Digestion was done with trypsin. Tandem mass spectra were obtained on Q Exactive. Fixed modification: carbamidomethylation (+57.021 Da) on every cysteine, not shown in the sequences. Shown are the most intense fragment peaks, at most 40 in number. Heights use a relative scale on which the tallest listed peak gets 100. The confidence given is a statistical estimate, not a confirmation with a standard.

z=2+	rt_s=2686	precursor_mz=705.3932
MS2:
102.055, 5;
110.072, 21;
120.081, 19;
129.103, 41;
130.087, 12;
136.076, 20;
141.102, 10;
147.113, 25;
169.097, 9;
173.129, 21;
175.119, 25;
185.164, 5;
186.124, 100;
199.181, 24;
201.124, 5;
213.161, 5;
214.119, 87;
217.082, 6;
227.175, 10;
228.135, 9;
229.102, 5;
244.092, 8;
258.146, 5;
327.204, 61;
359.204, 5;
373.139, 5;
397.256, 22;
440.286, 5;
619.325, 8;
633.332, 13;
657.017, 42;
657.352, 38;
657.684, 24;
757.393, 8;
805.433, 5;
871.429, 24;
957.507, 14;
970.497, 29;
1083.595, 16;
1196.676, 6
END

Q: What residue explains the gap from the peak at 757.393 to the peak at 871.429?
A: The gap is 114.036, which matches asparagine (N), residue mass 114.043.

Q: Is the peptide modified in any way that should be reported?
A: No modifications to list.

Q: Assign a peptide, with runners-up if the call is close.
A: NVLLVNSSADHLK, high

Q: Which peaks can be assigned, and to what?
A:
147.113,y1
397.256,y3
757.393,y7
871.429,y8
970.497,y9
1083.595,y10
1196.676,y11
214.119,b2
327.204,b3
440.286,b4
129.103,y1-H2O
130.087,y1-NH3
186.124,a2
185.164,int(VL-CO)
199.181,int(LL-CO)
213.161,int(VL)
227.175,int(LL)
110.072,immonium H